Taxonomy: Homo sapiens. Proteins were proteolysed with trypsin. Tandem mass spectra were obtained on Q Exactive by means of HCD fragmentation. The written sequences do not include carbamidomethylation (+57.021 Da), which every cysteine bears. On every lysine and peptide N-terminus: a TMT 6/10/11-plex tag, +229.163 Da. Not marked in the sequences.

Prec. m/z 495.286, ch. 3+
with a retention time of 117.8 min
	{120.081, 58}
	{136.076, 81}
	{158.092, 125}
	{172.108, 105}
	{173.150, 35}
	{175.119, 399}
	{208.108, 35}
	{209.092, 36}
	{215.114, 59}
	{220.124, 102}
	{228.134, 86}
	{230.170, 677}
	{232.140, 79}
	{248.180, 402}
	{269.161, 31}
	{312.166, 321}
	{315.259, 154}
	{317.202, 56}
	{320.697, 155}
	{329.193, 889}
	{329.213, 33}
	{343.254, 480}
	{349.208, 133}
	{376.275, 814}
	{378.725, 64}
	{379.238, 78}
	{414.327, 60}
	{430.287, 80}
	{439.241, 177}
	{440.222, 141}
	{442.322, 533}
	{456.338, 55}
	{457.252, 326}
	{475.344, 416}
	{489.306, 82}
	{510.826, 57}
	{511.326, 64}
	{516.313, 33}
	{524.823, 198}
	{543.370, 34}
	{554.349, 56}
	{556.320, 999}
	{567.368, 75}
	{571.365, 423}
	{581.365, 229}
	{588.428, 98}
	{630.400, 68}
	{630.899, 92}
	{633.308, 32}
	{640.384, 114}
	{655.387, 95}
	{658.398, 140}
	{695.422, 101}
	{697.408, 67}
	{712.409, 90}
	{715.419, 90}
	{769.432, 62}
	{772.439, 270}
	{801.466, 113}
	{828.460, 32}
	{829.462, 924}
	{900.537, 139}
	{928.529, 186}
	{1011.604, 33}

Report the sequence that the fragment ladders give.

Precursor: m/z 495.286; charge: 3+; neutral mass: 1482.836 Da.

The y series goes from the C-terminus, and its starting value is water plus a proton (19.018):
y1 175.119: +156.101 = R
y2 232.140: +57.021 = G
y3 329.193: +97.053 = P
y4 457.252: +128.059 = Q
y5 556.320: +99.068 = V
y6 655.387: +99.067 = V
y7 712.409: +57.022 = G
y8 769.432: +57.023 = G
Between the last y ion and the whole peptide (MH+): 714.41 = a stretch that the mass alone does not identify

b ladder from the N-terminus, baseline proton = 1.007:
b1 343.254: +342.247 = L/I with the terminal +229.16
b2 442.322: +99.068 = V
b3 571.365: +129.043 = E
b4 658.398: +87.033 = S
b5 715.419: +57.021 = G
b6 772.439: +57.020 = G
b7 829.462: +57.023 = G
b8 928.529: +99.067 = V

Peptide: LVESGGGVVQPGR | calculated mass: 1482.836 Da. Caveat: nothing in these steps tells L from I.

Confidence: confident, 99%
Annotated peaks: y1 175.119 | y2 232.140 | y3 329.193 | y4 457.252 | y5 556.320 | y6 655.387 | y7 712.409 | y8 769.432 | b1 343.254 | b2 442.322 | b3 571.365 | b4 658.398 | b5 715.419 | b6 772.439 | b7 829.462 | b8 928.529 | y1-NH3 158.092 | y2-NH3 215.114 | y3-NH3 312.166 | y4-H2O 439.241 | y4-NH3 440.222 | b4-H2O 640.384 | b5-H2O 697.408 | a1 315.259 | a2 414.327 | a3 543.370 | a4 630.400 | a7 801.466 | a8 900.537 | int(VQ) 228.134 | tag ion 230.170